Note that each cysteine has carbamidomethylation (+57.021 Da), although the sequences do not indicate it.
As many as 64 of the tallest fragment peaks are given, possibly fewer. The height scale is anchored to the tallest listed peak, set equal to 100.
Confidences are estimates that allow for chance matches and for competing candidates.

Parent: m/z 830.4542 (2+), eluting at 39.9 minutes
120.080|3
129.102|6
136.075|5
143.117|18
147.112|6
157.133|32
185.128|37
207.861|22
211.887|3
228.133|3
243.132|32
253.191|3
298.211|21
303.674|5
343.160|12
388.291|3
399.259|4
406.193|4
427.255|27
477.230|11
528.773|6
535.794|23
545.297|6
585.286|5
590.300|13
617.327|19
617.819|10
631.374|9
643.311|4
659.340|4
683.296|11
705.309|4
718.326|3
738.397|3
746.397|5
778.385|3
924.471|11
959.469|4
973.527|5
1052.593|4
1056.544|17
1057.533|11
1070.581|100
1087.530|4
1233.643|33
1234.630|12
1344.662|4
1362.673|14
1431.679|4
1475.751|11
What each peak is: {"y1-H2O+": 129.102, "Imm-Y": 136.075, "y1+": 147.112, "a2+": 157.133, "b2+": 185.128, "int(NI)": 228.133, "int(LE)": 243.132, "b3+": 298.211, "int(NID)": 343.160, "y3+": 388.291, "a4+": 399.259, "int(LEY)": 406.193, "b4+": 427.255, "y9++": 535.794, "y10++": 617.327, "y5+": 631.374, "int(PNIDQD)": 683.296, "y6+": 746.397, "y8+": 973.527, "y9+": 1070.581, "y10+": 1233.643, "y11+": 1362.673}
First choice: AILEYPNIDQDLKK
Match confidence: 99%
Not ruled out: none
Modified residues: none
Molecular formula: C75H122N18O24
Mass error: +3.6 ppm
Explained intensity: 67%
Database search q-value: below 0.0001
Precursor neutral mass: 1658.894 Da
Order not fixed by the main ion series: A1-I2, N7-I8, Q10-D11, L12-K13

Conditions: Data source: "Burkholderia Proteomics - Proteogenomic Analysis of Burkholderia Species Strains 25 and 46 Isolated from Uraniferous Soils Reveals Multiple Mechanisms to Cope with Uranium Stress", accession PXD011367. Sample origin: Burkholderia sp. H5.7(2011). Experimental condition: strain: SRS-46; genome: SAMN08567954; material: cells; treatment: uranyl nitrate; dose: 1000 µM uranium; time: 1 day; medium: 4 M medium with 0.04% yeast extract. Digestion protease: trypsin. Instrument: Q Exactive.